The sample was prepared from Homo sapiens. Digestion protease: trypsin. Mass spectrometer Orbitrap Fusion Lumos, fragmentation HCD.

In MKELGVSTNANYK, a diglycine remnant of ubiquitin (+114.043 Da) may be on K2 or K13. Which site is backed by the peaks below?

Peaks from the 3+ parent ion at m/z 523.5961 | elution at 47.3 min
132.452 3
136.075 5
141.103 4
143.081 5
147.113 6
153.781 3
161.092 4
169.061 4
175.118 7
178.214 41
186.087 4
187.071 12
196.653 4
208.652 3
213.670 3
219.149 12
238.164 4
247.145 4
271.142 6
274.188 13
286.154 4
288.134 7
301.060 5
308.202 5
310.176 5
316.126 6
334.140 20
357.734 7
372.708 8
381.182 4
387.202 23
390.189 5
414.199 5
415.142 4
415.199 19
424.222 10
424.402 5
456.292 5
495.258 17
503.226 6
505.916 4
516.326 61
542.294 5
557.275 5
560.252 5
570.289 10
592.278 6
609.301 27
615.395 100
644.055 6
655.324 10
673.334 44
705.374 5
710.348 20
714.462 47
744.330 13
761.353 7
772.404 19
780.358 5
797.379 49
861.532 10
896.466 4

It sits on K2: MK[+114.0429]ELGVSTNANYK. b(5) at 673.334, y(6) at 710.348 and y(7) at 797.379: consistent with K2, not with K13.

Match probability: 98%
Matched peaks:
Y immonium	136.075
y(1)	147.113
y(2)	310.176
y(7)-H2O^2	390.189
y(3)	424.222
y(4)	495.258
b(3)	503.226
K[+114.0429]ELG internal	542.294
y(5)-NH3	592.278
y(5)	609.301
b(5)-H2O	655.324
b(5)	673.334
y(6)	710.348
b(6)	772.404
y(7)-NH3	780.358
y(7)	797.379